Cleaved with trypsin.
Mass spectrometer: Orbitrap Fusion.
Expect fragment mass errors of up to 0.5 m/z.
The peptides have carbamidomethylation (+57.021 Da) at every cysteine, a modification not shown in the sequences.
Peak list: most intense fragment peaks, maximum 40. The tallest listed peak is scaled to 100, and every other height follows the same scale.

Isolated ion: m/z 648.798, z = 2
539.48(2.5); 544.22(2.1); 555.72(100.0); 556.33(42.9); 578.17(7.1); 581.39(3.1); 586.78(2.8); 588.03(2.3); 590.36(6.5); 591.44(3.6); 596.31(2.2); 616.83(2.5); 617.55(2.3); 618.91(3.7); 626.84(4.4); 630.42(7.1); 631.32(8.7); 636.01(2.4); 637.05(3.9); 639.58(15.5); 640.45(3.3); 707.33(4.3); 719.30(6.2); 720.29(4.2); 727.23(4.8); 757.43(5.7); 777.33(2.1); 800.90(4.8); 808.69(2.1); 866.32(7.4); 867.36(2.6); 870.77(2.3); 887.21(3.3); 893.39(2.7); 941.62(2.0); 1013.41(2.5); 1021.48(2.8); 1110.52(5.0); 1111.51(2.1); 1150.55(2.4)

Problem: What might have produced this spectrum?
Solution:
1. DAPFFEWQEK	0.99

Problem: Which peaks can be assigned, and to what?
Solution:
590.36 → y4
719.30 → y5
866.32 → y6
1013.41 → y7
1110.52 → y8
555.72 → y8 2+
578.17 → b5
707.33 → b6
893.39 → b7
1021.48 → b8
1150.55 → b9
639.58 → parent-H2O 2+
867.36 → y6 iso1
1111.51 → y8 iso1

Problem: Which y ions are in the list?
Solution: y4, y5, y6, y7 and y8.

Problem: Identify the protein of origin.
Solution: 3-dehydroquinate synthase, chloroplastic (KP509_12G093200, A0A8T2TL65), residues 275 to 284.

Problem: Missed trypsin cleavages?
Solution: There are none.